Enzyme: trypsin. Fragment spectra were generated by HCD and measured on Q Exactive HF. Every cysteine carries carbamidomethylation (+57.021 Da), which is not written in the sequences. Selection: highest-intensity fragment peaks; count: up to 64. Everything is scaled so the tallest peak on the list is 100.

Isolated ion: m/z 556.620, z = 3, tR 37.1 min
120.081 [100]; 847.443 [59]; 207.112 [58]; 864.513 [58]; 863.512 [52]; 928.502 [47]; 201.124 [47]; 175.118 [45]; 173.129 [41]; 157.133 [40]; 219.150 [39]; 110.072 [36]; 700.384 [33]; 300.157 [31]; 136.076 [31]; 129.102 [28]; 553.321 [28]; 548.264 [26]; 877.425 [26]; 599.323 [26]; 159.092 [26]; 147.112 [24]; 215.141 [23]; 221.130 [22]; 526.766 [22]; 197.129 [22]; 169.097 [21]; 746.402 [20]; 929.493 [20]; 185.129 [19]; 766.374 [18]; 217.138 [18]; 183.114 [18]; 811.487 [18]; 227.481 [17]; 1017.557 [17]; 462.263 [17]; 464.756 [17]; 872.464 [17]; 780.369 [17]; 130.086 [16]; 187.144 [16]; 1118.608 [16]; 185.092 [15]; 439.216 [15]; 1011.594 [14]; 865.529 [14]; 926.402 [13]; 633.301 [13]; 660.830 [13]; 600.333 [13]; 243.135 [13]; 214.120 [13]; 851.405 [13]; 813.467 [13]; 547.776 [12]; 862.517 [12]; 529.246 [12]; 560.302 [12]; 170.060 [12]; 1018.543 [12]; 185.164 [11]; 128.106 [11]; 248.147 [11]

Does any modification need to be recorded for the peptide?
No reportable modification.

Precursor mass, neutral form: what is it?
Taking the proton mass 1.00728 off the m/z and then multiplying by 3 gives 1666.838 Da.

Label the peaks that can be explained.
175.118: y_1 +R
462.263: y_4 +SVT
599.323: y_5 +H
746.402: y_6 +F
847.443: y_7 +T
1017.557: y_9 +GI
1118.608: y_10 +T
660.830: y_12 2+ +SD
201.124: b_2 +VT
183.114: b_2-H2O
173.129: a_2
110.072: imm(H)
120.081: imm(F)

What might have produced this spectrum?
VTFSDTGITFHSVTR, probability 99%

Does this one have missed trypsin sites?
Missed cleavages: none.

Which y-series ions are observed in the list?
y1, y4, y5, y6, y7, y9, y10 and y12.

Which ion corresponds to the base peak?
mz=120.081; ion=imm(F); description=the immonium ion of phenylalanine

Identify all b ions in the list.
b2.